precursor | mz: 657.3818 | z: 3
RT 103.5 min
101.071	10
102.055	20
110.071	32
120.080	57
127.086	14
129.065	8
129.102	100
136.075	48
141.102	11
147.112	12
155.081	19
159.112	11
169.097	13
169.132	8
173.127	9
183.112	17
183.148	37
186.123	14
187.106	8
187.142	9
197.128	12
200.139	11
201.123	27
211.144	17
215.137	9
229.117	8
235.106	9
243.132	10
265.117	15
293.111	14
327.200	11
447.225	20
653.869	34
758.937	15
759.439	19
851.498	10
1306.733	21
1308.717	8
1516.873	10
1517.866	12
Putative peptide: VSGPIPLPTEKSVYTILR
Certainty: 0.60
Assigned peaks:
102.055 → immonium E
136.075 → immonium Y
159.112 → a2
169.097 → b2-H2O
187.106 → b2
653.869 → y11++
758.937 → y13++
759.439 → y13++ isotope
851.498 → y7
1306.733 → y11
1516.873 → y13
1517.866 → y13 isotope

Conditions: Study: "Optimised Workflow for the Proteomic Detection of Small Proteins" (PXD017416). Organism(s): Bacillus subtilis subsp. subtilis str. 168. Sample conditions: strain: 168 trp+; material: cells (intracellular proteins); extract: Lys-C digest; method: Q Exactive, HCD. Which fragmentation method? HCD.